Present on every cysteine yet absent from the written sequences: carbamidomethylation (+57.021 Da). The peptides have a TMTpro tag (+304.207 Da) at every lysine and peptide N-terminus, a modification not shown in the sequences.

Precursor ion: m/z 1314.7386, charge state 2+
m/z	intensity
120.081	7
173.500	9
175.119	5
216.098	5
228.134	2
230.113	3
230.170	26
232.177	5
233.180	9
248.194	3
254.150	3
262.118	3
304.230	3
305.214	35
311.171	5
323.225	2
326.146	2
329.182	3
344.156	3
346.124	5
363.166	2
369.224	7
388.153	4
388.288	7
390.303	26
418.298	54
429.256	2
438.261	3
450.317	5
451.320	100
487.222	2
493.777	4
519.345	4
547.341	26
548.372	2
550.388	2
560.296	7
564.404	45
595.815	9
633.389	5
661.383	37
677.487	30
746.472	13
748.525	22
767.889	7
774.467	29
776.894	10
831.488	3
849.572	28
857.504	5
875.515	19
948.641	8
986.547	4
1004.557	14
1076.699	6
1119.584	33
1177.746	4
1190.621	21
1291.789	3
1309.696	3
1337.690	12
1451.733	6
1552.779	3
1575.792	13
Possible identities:
  IENLTEDAFNTQVTALIK (0.99)
Monoisotopic mass: 2627.4667 Da | Error: -1.6 ppm | Bonds covered: 17 of 17 | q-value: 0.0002 | Protein match: Nardilysin (Nrdc, P47245) | Location: 1017-1034 | Precursor neutral mass: 2627.463 Da | Residues the ladder does not order: none
Ions assigned: {"y1": 451.320, "y2": 564.404, "y3": 677.487, "y4": 748.525, "y5": 849.572, "y6": 948.641, "y7": 1076.699, "y8": 1177.746, "y9": 1291.789, "b1": 418.298, "b2": 547.341, "b3": 661.383, "b4": 774.467, "b5": 875.515, "b6": 1004.557, "b7": 1119.584, "b8": 1190.621, "b9": 1337.690, "b10": 1451.733, "b11": 1552.779, "b5-H2O": 857.504, "b6-H2O": 986.547, "a1": 390.303, "a2": 519.345, "a3": 633.389, "a4": 746.472, "a9": 1309.696, "int. NT": 216.098, "int. NL": 228.134, "int. TQ": 230.113, "int. FN": 262.118, "int. NLT-H2O": 311.171, "int. NTQ-H2O": 326.146, "int. NLT": 329.182, "int. NTQ": 344.156, "int. TED": 346.124, "int. FNT": 363.166, "imm F": 120.081, "whole tag": 305.214}

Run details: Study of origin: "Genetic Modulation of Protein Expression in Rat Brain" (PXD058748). The biological source of the sample is Rattus norvegicus. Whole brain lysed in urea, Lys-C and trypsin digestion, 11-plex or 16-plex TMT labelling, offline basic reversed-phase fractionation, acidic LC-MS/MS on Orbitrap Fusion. Recorded for this sample: material: whole brain. The digesting enzyme was trypsin. Measured on Orbitrap Fusion (HCD).